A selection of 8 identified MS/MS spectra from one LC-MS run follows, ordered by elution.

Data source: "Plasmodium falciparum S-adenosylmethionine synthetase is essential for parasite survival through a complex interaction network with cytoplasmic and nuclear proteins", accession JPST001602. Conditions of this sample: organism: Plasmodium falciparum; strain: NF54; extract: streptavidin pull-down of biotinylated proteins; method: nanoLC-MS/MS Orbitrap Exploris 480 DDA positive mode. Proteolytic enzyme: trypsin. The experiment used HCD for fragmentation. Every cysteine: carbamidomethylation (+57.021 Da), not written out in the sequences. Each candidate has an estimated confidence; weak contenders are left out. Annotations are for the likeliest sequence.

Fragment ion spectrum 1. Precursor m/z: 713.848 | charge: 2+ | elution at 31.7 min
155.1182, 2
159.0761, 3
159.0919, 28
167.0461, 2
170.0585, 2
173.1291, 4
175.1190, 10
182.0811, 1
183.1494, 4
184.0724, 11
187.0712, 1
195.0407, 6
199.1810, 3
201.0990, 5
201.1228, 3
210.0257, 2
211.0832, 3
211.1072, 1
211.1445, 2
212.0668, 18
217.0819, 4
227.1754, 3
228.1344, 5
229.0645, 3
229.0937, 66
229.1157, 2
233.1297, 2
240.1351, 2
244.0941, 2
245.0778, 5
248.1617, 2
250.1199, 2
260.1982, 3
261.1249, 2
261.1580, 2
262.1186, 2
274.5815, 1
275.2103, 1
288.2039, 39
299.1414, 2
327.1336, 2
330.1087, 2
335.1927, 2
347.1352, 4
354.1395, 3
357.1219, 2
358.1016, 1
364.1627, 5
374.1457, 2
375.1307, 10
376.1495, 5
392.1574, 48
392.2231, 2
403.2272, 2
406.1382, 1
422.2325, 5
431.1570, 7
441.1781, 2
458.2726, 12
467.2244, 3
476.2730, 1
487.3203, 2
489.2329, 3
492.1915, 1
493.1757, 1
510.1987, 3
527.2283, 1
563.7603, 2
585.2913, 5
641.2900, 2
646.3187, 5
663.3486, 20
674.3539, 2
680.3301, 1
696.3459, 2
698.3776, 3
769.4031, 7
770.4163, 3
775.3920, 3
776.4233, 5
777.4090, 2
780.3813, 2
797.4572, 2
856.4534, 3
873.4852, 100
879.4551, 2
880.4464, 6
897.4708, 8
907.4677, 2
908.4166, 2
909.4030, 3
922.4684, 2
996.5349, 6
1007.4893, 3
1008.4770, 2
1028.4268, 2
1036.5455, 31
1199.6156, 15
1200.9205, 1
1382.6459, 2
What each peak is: 248.1617 y2 +TK | 335.1927 y3 +S | 422.2325 y4 +S | 585.2913 y5 +Y | 698.3776 y6 +L | 769.4031 y7 +A | 897.4708 y8 +Q | 996.5349 y9 +V | 245.0778 b2 +DE | 431.1570 b3 +W | 879.4551 y8-H2O | 880.4464 y8-NH3 | 217.0819 a2 | 159.0919 immonium W
Top hit: DEWVQALYSSTK 90%
Monoisotopic mass: 1425.6776 Da
Cleavages seen: 9 of 11

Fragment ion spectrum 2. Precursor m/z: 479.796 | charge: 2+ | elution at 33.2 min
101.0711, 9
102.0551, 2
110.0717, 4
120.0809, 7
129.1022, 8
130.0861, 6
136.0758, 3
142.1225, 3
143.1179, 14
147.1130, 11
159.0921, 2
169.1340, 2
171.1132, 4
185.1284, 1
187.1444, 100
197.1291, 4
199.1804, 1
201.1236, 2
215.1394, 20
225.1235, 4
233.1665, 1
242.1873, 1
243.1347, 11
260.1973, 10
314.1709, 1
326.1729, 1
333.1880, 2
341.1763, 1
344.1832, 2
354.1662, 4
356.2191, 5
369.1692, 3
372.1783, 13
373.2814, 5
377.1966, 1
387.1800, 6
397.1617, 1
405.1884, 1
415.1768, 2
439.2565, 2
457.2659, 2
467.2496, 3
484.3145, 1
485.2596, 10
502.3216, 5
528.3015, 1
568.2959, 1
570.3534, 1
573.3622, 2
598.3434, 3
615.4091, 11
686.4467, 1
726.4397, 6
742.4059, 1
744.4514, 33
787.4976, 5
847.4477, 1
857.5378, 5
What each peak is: 147.1130 y1 +K | 260.1973 y2 +I | 373.2814 y3 +L | 502.3216 y4 +E | 615.4091 y5 +L | 744.4514 y6 +E | 857.5378 y7 +L | 215.1394 b2 +TL | 344.1832 b3 +E | 457.2659 b4 +L | 129.1022 y1-H2O | 130.0861 y1-NH3 | 242.1873 y2-H2O | 484.3145 y4-H2O | 726.4397 y6-H2O | 197.1291 b2-H2O | 326.1729 b3-H2O | 439.2565 b4-H2O | 568.2959 b5-H2O | 187.1444 a2 | 225.1235 internal LE-H2O | 243.1347 internal LE | 354.1662 internal ELE-H2O | 356.2191 internal LEL | 372.1783 internal ELE | 485.2596 internal LELE | 102.0551 immonium E
Top hit: TLELELIK 99%
Monoisotopic mass: 957.5746 Da
Cleavages seen: 7 of 7

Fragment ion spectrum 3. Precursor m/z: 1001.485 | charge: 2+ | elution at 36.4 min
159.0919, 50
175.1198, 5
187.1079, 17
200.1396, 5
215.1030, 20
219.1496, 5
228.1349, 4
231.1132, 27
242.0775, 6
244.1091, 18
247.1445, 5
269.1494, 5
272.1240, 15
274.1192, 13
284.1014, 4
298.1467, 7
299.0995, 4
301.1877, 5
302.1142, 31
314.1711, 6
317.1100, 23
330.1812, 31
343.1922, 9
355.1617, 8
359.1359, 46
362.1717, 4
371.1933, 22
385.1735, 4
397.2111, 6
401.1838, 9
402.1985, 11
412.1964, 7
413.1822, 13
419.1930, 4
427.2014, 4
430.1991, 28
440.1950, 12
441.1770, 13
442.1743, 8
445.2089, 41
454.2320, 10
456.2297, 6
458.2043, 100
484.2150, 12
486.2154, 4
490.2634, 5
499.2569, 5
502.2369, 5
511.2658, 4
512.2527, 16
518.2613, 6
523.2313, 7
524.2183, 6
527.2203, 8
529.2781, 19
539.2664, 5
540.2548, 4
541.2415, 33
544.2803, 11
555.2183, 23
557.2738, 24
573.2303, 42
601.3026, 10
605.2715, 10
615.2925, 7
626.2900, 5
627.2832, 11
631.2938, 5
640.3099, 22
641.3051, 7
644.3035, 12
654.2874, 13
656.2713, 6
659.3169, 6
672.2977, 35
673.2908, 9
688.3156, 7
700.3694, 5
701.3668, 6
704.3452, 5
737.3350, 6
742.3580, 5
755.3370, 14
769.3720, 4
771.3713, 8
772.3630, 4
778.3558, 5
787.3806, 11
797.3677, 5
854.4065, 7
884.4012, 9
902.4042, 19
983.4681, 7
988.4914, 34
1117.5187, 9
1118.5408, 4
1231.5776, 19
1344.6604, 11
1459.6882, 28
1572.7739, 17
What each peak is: 175.1198 y1 +R | 615.2925 y4 +NYY | 778.3558 y5 +Y | 988.4914 y7 +PL | 1231.5776 y9 +NE | 1344.6604 y10 +L | 1459.6882 y11 +D | 1572.7739 y12 +I | 317.1100 b3 +DSN | 430.1991 b4 +I | 299.0995 b3-H2O | 402.1985 a4
Top hit: DSNIIDLNEPLYNYYR 99%
Monoisotopic mass: 2000.9480 Da
Cleavages seen: 9 of 15

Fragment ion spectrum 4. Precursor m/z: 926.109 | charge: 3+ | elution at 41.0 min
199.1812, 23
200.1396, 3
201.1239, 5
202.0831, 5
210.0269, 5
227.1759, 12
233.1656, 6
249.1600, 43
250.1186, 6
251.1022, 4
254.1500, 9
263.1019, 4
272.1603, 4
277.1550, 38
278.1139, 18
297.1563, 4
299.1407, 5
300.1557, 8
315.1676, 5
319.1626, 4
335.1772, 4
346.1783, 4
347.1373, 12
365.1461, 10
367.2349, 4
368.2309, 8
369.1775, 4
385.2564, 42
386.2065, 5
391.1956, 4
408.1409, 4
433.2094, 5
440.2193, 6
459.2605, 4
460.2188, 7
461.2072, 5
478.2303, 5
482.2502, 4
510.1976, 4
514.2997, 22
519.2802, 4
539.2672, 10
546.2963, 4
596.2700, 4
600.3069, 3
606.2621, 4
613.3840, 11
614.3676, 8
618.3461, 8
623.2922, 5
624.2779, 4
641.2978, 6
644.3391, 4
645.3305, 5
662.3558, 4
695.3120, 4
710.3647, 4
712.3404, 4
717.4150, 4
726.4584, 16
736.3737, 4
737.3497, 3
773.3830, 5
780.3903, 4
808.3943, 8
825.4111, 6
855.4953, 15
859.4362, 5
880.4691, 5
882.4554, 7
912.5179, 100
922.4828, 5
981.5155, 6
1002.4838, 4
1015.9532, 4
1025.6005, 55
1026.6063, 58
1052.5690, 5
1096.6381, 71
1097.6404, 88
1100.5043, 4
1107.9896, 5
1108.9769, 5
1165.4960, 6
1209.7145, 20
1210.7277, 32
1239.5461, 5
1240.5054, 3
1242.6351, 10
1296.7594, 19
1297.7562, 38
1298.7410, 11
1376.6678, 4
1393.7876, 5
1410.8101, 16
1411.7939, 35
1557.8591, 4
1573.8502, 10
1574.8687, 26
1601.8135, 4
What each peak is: 519.2802 y4 | 618.3461 y5 +V | 717.4150 y6 +V | 880.4691 y7 +Y | 981.5155 y8 +T | 1242.6351 y10 +FN | 227.1759 b2 +LL | 199.1812 a2
Top hit: LLYDEYDYTMNIFNTYVVEDKK 90%
Monoisotopic mass: 2775.2990 Da
Cleavages seen: 7 of 21
Apparently also in the isolation window: LYYNSLALGELVEPIR (2+, m/z 925.51): 277.1550 b2 | 385.2564 y3 | 440.2193 b3 | 514.2997 y4 | 641.2978 b5 | 825.4111 b7 | 855.4953 y7 | 912.5179 y8 | 1025.6005 y9 | 1096.6381 y10 | 1209.7145 y11 | 1296.7594 y12 | 1573.8502 y14

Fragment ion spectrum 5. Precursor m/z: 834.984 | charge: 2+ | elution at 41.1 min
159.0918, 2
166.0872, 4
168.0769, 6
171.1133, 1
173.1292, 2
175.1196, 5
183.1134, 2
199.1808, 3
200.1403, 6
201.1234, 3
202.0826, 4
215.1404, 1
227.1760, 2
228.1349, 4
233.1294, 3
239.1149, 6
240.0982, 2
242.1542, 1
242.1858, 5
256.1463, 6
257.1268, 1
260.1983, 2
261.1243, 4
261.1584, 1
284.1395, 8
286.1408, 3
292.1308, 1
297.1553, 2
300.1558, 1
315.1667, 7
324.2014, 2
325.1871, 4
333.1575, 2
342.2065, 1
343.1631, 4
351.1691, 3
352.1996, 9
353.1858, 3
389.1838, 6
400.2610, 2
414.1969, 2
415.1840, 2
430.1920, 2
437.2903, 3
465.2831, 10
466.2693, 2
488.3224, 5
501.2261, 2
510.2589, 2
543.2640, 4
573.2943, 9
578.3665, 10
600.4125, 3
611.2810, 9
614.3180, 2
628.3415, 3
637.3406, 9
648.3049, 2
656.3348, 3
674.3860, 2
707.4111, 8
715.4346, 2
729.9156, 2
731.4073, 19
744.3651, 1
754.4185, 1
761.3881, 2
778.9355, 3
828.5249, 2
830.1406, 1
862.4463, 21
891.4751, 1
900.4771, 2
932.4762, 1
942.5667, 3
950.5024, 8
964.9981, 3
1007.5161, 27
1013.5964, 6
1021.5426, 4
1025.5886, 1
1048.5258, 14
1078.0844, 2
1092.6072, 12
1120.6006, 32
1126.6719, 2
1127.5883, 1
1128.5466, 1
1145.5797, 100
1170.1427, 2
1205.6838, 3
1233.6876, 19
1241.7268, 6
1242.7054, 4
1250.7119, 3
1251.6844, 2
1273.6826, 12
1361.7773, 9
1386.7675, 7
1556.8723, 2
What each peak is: 260.1983 y2 +IK | 600.4125 y5 +LNL | 715.4346 y6 +D | 828.5249 y7 +I | 942.5667 y8 +N | 1013.5964 y9 +A | 1126.6719 y10 +L | 1241.7268 y11 +D | 201.1234 b2 +LS | 315.1667 b3 +N | 242.1858 y2-H2O | 183.1134 b2-H2O | 297.1553 b3-H2O | 173.1292 a2
Top hit: LSNIDLANIDLNLIK 90%
Monoisotopic mass: 1667.9458 Da
Cleavages seen: 10 of 14

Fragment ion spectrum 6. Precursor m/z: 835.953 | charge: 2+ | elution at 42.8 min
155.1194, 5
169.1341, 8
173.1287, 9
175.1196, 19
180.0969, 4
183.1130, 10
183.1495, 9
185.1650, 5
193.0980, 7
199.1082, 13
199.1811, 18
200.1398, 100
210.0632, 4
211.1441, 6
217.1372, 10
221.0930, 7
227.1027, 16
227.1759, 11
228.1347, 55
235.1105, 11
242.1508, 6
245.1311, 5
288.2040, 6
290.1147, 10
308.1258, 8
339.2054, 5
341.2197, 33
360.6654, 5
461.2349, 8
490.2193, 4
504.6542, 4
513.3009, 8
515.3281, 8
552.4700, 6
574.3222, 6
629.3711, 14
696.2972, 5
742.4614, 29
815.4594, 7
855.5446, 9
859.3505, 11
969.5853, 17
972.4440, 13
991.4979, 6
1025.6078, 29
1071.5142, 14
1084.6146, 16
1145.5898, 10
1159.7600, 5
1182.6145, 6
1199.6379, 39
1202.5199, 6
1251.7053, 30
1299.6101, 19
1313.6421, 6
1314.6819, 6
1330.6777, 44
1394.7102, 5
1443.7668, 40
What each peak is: 175.1196 y1 +R | 288.2040 y2 +I | 515.3281 y4 +NI | 629.3711 y5 +N | 742.4614 y6 +L | 855.5446 y7 +L | 969.5853 y8 +N | 1084.6146 y9 +D | 1199.6379 y10 +D | 1330.6777 y11 +M | 1443.7668 y12 +L | 228.1347 b2 +NI | 341.2197 b3 +L | 1182.6145 y10-NH3 | 200.1398 a2 | 217.1372 internal LM-CO | 245.1311 internal LM
Top hit: NILMDDNLLNNIIR 99%
Monoisotopic mass: 1669.8821 Da
Cleavages seen: 11 of 13
Apparently also in the isolation window: LLFPMVLYNDEYR (2+, m/z 836.93): 227.1759 b2 | 696.2972 y5 | 972.4440 y7 | 1071.5142 y8 | 1299.6101 y10

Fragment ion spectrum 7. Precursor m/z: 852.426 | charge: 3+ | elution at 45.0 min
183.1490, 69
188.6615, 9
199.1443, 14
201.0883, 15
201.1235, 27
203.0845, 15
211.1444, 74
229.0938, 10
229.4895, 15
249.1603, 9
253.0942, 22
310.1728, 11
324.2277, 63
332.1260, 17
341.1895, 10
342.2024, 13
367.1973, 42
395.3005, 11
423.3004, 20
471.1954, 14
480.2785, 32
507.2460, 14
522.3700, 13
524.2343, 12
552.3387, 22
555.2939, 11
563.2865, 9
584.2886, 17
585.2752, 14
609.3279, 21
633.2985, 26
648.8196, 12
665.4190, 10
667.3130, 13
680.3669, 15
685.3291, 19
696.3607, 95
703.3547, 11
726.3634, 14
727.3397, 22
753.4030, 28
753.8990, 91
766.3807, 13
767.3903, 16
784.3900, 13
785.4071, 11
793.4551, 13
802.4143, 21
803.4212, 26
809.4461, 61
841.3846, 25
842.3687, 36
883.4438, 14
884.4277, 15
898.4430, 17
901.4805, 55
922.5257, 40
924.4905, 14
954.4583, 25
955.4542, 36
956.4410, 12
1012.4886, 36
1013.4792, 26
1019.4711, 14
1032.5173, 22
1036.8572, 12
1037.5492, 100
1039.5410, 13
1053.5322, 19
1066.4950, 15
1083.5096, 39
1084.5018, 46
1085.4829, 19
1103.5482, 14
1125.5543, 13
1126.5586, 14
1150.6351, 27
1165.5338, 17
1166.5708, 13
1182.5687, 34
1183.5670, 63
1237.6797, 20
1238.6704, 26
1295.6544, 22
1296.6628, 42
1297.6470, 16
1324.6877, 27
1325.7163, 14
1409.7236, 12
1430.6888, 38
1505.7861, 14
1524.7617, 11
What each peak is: 680.3669 y5 | 793.4551 y6 +I | 924.4905 y7 +M | 1053.5322 y8 +E | 1182.5687 y9 +E | 1430.6888 y11 +FT | 253.0942 b2 +DH | 471.1954 b4 +AF | 584.2886 b5 +L | 685.3291 b6 +T | 784.3900 b7 +V | 898.4430 b8 +N | 1012.4886 b9 +N | 1125.5543 b10 +I | 563.2865 b10 2+ | 1165.5338 y9-NH3 | 633.2985 y10-H2O 2+ | 667.3130 b6-H2O | 766.3807 b7-H2O | 1126.5586 b10 M+1
Top hit: DHAFLTVNNIFTEEMIQEYIK 99%
Monoisotopic mass: 2554.2414 Da
Cleavages seen: 13 of 20

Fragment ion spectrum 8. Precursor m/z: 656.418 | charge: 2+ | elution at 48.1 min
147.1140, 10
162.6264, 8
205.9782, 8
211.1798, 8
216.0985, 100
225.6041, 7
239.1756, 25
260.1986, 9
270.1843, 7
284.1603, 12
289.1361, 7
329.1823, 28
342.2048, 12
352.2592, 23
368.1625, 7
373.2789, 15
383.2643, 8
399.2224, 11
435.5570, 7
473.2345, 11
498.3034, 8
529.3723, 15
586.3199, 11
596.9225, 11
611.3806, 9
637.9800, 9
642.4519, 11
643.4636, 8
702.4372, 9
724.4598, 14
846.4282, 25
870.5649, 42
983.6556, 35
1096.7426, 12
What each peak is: 147.1140 y1 +K | 260.1986 y2 +I | 373.2789 y3 +L | 529.3723 y5 +GV | 642.4519 y6 +L | 870.5649 y8 +DI | 983.6556 y9 +L | 1096.7426 y10 +L | 216.0985 b2 +TN | 329.1823 b3 +L | 270.1843 internal LGV | 342.2048 internal LLD | 383.2643 internal ILGV | 399.2224 internal DILG
Top hit: TNLLDILGVLIK 99%
Monoisotopic mass: 1310.8173 Da
Cleavages seen: 8 of 11